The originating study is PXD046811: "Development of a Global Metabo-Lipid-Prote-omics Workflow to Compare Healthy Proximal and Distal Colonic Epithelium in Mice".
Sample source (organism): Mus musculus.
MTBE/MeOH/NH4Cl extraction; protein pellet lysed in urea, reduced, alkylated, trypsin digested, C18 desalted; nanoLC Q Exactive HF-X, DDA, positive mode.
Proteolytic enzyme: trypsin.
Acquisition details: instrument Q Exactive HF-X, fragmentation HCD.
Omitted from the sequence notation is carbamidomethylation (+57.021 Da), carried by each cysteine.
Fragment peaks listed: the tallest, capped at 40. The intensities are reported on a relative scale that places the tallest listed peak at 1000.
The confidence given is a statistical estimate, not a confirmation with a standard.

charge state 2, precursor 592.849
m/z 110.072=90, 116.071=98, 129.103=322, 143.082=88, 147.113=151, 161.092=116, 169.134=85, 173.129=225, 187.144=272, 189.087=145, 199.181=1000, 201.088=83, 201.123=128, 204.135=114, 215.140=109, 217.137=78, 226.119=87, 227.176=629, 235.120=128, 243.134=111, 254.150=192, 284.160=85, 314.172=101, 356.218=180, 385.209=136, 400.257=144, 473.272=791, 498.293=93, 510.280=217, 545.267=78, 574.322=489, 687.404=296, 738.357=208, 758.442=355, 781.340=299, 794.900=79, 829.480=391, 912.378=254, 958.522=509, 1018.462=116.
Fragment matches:
y1 +K 147.113
y4 +PQT 473.272
y5 +T 574.322
y6 +I 687.404
y7 +A 758.442
y8 +A 829.480
y9 +E 958.522
b2 +LL 227.176
b3 +E 356.218
b5 +AA 498.293
y1-H2O 129.103
a2 199.181
internal-AA 143.082
internal-IT-CO 187.144
internal-EA 201.088
internal-IT 215.140
internal-PQ 226.119
internal-LE 243.134
internal-LEA 314.172
internal-LEAA 385.209
Top hit: LLEAAITPQTK
Assignment confidence: 0.99
Molecular formula: C53H93N13O17
Explained intensity: 68%
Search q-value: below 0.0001
Species: Mus musculus
Measured neutral mass: 1183.683 Da